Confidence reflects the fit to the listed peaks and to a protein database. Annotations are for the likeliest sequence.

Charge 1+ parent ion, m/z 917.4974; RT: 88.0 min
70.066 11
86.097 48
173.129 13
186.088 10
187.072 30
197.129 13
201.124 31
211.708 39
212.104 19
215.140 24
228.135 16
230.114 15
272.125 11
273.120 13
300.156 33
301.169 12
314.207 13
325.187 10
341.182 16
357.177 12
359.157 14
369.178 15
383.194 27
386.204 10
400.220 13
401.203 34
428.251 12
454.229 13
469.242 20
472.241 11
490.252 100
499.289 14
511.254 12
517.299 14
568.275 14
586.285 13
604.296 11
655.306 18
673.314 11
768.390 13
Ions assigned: 86.097 [immonium L/I]; 401.203 [b4]; 300.156 [b3]; 187.072 [b2]; 383.194 [b4-H2O]; 655.306 [b7-H2O]; 517.299 [y5]; 568.275 [b6-H2O]; 499.289 [y5-H2O]; 768.390 [b8-H2O]; 273.120 [int. QGS]; 586.285 [b6]; 314.207 [y3-H2O]; 400.220 [int. LTQG]; 511.254 [b5-H2O]; 472.241 [int. ELTQ]; 673.314 [b7]; 386.204 [int. QGSL]
Peptide: GELTQGSLL
Posterior probability: 99%
Modified residues: none
Molecular formula: C39H68N10O15
Calculated monoisotopic mass: 916.4866 Da
Share of listed intensity explained: 44%
Source protein: Antigen peptide transporter 2 (TAP2, Q03519)
Species: Homo sapiens

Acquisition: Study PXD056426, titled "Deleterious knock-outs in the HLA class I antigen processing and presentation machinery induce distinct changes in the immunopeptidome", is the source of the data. The origin of the sample is Homo sapiens. Recorded for this sample: strain: HAP1; material: cultured cells; extract: HLA class I immunopeptides (W6/32 immunoprecipitation). No protease was used to prepare these peptides. Instrument and fragmentation method: Q Exactive HF, HCD.